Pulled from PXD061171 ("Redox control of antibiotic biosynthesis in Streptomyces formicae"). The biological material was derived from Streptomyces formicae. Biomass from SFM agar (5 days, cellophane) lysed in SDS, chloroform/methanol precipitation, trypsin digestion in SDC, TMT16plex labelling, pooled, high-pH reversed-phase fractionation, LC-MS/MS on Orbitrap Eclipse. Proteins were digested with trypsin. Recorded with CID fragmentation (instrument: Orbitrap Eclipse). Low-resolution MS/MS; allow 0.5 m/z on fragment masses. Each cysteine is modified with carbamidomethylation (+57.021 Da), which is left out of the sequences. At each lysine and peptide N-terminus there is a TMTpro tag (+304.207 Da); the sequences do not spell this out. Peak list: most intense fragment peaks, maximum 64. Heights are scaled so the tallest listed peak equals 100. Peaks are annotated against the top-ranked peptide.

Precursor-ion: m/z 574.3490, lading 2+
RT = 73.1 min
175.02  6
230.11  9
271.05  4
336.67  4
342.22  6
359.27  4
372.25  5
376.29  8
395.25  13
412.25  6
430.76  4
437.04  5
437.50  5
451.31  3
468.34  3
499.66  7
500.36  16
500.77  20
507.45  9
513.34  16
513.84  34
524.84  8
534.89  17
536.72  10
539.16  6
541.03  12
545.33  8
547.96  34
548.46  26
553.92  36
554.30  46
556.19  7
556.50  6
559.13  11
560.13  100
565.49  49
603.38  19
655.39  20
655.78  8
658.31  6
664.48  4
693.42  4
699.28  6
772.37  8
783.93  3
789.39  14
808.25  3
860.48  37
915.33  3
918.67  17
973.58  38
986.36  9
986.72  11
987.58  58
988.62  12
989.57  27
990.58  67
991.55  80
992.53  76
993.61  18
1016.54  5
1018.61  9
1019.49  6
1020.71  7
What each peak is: 175.02 = y1+, 359.27 = y3+, 545.33 = y4+, 658.31 = y5+, 772.37 = y6+, 376.29 = b1+, 603.38 = b3+, 789.39 = b4+, 860.48 = b5+, 973.58 = b6+, 271.05 = y2-NH3+, 342.22 = y3-NH3+, 565.49 = parent-H2O++
Best hit: ANLWALR (90%)
Modifications: only the fixed ones
Molecular formula: C47[13C]7H87N13[15N]2O12
Monoisotopic mass: 1146.6834 Da
Precursor mass error: +0.0 ppm
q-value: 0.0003
Residues the ladder does not order: none